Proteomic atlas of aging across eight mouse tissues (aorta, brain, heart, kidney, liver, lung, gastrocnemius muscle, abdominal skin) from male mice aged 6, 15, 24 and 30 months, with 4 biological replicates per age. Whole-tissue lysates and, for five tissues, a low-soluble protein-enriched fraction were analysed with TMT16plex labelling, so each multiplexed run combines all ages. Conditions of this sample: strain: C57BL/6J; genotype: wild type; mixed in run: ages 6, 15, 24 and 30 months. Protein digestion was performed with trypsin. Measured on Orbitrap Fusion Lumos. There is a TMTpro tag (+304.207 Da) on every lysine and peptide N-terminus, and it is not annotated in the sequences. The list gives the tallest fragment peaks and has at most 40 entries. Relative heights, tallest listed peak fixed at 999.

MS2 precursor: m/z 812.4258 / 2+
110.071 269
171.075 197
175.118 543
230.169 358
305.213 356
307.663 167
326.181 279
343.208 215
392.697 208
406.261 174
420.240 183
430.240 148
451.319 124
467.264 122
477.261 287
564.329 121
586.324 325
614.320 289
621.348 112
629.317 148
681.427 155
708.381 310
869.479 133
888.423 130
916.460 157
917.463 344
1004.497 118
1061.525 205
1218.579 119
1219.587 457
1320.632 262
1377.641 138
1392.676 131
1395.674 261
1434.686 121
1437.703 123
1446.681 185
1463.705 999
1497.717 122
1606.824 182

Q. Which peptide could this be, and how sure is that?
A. TGTGSPFAGNSPAR (confidence 0.99)

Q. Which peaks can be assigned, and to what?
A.
y1+: 175.12
cleaved tag: 305.21
y3-NH3+: 326.18
y3+: 343.21
b1+: 406.26
y4+: 430.24
b3+: 564.33
b4+: 621.35
b5+: 708.38
y9+: 916.46
y13+: 1218.58

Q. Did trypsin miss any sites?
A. Zero.

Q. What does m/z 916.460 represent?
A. m/z 916.460 is due to y9+, that is, the last 9 residues (PFAGNSPAR), charge 1+.